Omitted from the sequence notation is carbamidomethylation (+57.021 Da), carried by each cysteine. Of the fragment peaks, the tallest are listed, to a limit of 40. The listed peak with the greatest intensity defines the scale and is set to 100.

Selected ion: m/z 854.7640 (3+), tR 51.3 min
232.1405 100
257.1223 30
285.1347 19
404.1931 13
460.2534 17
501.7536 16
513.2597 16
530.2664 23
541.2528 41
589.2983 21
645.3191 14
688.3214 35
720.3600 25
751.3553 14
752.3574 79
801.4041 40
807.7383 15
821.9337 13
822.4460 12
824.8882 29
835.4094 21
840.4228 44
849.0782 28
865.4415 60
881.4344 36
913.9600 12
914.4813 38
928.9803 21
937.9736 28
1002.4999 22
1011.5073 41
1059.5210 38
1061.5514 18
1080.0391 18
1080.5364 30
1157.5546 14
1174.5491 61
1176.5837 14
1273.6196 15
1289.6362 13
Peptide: [+43.0058]-VNFHFILFNNVDGHLYELDGR - near certain
Elemental formula: C118H168N32O33
Calculated mass: 2561.2452 Da
Precursor mass error: +9.8 ppm
Explained intensity: 87%
Bond coverage: 16 of 20
Species: Homo sapiens
Observed mass: 2561.270 Da
Residues whose order the peaks leave open: V1-N2, L18-D19, G20-R21
Fragment ions: 232.1405 y2; 460.2534 y4; 589.2983 y5; 752.3574 y6; 865.4415 y7; 1002.4999 y8; 501.7536 y8++; 1059.5210 y9; 530.2664 y9++; 1174.5491 y10; 1273.6196 y11; 751.3553 y13++; 824.8882 y14++; 881.4344 y15++; 937.9736 y16++; 1011.5073 y17++; 1080.0391 y18++; 720.3600 y18+++; 257.1223 b2; 404.1931 b3; 541.2528 b4; 688.3214 b5; 801.4041 b6; 914.4813 b7; 1061.5514 b8; 1289.6362 b10; 645.3191 b10++; 1157.5546 b19-NH3++; 513.2597 a4; 849.0782 precursor-NH3+++; 285.1347 internal FH; 1080.5364 y18++ isotope

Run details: Source organism: Homo sapiens. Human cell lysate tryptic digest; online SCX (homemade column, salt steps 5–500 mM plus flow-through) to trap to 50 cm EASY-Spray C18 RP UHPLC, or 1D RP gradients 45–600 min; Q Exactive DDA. Sample details: run type: fraction series; material: cell lysate tryptic digest; method: 2D SCX-RP UHPLC-MS/MS, short gradients; fraction: SCX 500 mM salt step. Peptides were generated by digestion with trypsin. The peptide ions were fragmented by HCD.